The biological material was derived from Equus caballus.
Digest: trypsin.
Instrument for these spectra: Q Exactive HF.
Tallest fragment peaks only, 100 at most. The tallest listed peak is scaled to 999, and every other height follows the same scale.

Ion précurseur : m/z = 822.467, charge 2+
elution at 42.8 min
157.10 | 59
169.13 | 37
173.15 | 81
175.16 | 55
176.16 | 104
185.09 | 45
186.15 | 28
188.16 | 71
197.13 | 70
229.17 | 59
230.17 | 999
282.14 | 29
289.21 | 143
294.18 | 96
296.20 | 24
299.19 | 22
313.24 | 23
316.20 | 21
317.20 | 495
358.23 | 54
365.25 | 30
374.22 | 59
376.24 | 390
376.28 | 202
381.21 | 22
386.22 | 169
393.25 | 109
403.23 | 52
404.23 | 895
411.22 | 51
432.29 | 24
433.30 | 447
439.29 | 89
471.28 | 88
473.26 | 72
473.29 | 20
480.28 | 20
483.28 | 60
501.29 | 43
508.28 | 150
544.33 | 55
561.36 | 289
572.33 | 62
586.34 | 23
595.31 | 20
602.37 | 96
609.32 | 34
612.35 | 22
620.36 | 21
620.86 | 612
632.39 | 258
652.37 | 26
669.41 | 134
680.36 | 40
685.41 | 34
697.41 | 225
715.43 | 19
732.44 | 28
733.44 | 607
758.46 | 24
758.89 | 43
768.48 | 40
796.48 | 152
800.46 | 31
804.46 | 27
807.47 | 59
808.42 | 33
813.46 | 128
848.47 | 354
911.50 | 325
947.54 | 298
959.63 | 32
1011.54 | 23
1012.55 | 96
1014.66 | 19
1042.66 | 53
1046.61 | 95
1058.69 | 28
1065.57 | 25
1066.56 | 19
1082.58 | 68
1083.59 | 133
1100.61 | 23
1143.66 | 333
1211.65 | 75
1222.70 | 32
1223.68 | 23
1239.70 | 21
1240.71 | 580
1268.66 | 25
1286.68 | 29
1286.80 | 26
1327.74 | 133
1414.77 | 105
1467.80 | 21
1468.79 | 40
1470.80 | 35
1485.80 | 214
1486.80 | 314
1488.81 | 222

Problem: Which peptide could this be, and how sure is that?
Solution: (+229.16)-SSPPVVDTAQGK(+229.16) (very strong)

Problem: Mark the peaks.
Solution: 157.10 internal SP-CO, 169.13 internal PV-CO, 185.09 internal SP, 197.13 internal PV, 230.17 cleaved tag, 282.14 internal SPP, 289.21 a1, 294.18 internal PPV, 296.20 internal PVV, 317.20 b1, 376.24 a2, 376.28 y1, 381.21 internal SPPV, 386.22 b2-H2O, 393.25 internal PPVV, 404.23 b2, 411.22 internal PVVD, 433.30 y2, 473.29 a3, 483.28 b3-H2O, 501.29 b3, 508.28 internal PPVVD, 544.33 y3-NH3, 561.36 y3, 572.33 y9 2+, 609.32 internal PPVVDT, 612.35 y10-NH3 2+, 620.86 y10 2+, 632.39 y4, 669.41 a5, 697.41 b5, 715.43 y5-H2O, 733.44 y5, 768.48 a6, 796.48 b6, 813.46 prec-H2O 2+, 848.47 y6, 911.50 b7, 947.54 y7, 1012.55 b8, 1046.61 y8, 1065.57 b9-H2O, 1066.56 b9-H2O M+1, 1083.59 b9, 1143.66 y9, 1211.65 b10, 1222.70 y10-H2O, 1223.68 y10-NH3, 1240.71 y10, 1268.66 b11, 1327.74 y11

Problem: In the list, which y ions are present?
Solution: y1, y2, y3, y4, y5, y6, y7, y8, y9, y10 and y11.

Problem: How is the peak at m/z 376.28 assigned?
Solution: The signal at m/z 376.28 is annotated y1: the last residue (K), charge 1+.

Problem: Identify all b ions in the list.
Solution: b1, b2, b3, b5, b6, b7, b8, b9, b10 and b11.